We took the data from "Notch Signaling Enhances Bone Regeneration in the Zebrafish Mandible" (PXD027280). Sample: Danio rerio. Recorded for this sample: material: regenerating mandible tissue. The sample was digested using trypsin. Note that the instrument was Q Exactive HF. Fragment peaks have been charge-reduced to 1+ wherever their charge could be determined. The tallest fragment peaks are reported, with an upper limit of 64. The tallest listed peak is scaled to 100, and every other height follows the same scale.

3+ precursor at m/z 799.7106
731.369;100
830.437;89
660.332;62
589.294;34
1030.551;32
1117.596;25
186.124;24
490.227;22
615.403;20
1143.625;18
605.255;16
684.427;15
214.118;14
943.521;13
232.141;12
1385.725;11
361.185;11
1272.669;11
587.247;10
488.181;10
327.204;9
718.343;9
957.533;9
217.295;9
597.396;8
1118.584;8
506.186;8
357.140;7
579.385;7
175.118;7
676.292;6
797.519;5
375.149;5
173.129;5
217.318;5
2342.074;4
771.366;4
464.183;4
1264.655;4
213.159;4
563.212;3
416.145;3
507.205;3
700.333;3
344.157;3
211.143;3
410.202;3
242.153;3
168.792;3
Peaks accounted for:
* 731.369 = y7
* 830.437 = y8
* 660.332 = y6
* 589.294 = y5
* 1030.551 = y10
* 1117.596 = y11
* 490.227 = y4
* 605.255 = b6
* 943.521 = y9
* 232.141 = y2
* 361.185 = y3
* 587.247 = b6-H2O
* 488.181 = b5-H2O
* 718.343 = b7
* 506.186 = b5
* 357.140 = b4-H2O
* 175.118 = y1
* 375.149 = b4
* 771.366 = b8-H2O
* 1264.655 = y12
* 213.159 = internal-VL
* 416.145 = internal-ADDN
* 700.333 = b7-H2O
* 344.157 = y3-NH3
Ranked matches:
- SASEMVLADDNFSSIVAAVEEGR: confident
Mods: none
Calculated mass: 2396.1166 Da
Matched intensity: 70%
Bonds covered: 16 of 22
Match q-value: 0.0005
Neutral mass: 2396.110 Da